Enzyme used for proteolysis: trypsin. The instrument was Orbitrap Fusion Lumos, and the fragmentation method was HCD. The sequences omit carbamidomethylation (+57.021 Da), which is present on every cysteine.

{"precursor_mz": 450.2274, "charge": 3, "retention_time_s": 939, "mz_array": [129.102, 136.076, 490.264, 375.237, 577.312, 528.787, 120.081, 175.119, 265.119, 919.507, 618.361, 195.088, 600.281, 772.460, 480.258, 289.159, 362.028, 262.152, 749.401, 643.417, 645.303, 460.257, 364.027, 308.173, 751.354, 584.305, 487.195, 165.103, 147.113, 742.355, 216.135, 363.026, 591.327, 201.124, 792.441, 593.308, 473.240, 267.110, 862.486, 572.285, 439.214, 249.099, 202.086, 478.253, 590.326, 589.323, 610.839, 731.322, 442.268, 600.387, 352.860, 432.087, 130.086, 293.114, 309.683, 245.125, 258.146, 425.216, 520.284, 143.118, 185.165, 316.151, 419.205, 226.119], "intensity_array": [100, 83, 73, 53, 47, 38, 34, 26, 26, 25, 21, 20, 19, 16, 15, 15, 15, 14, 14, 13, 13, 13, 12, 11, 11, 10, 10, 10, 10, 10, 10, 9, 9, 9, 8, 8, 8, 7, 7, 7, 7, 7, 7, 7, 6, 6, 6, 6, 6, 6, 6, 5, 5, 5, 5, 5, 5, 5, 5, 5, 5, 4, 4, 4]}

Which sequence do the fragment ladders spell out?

From precursor m/z 450.2274 and charge 3+, the neutral mass comes to 1347.660 Da.

For the y series, read from the C-terminus and start from water plus a proton (19.018):
y1 175.119: +156.101 = R
y2 262.152: +87.033 = S
y3 375.237: +113.085 = L/I
y4 490.264: +115.027 = D
y5 618.361: +128.097 = K
y6 749.401: +131.040 = M
y7 862.486: +113.085 = L/I
y8 919.507: +57.021 = G
Gap from the last y ion to MH+: 429.16 = a stretch that the mass alone does not identify

From the N-terminus, the b series, with one proton (1.007) as its origin:
b2 293.114: +292.107 = tentatively E + Y, order unknown
b4 487.195: +194.081 = tentatively G + H, order unknown
b5 600.281: +113.086 = L/I
b6 731.322: +131.041 = M

Across the two ladders, b 293.114 to the complement of y 919.507: 137.05 = H

Result: [292.107]HGLMKDLSR, incomplete where a mass is shown. I and L are not distinguished.

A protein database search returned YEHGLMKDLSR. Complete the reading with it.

The gap of 292.107 is YE, calculated 292.106.
The whole peptide comes to 1347.661 Da, against 1347.660 measured.

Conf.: 99%
Fragment annotation: 175.119 [y1] | 262.152 [y2] | 375.237 [y3] | 490.264 [y4] | 618.361 [y5] | 309.683 [y5^2] | 749.401 [y6] | 862.486 [y7] | 919.507 [y8] | 460.257 [y8^2] | 528.787 [y9^2] | 352.860 [y9^3] | 593.308 [y10^2] | 293.114 [b2] | 487.195 [b4] | 600.281 [b5] | 731.322 [b6] | 245.125 [y2-17] | 473.240 [y4-17] | 584.305 [y10-18^2] | 265.119 [a2] | 572.285 [a5] | 195.088 [internal HG] | 201.124 [internal LS] | 249.099 [internal EH-18] | 267.110 [internal EH] | 308.173 [internal HGL] | 316.151 [internal DLS] | 439.214 [internal HGLM] | 136.076 [immonium Y]
Likely also present: KDVTLSKPSFAR (3+, m/z 450.26): 480.258 [y4] | 577.312 [y5] | 772.460 [b7] | 792.441 [y7]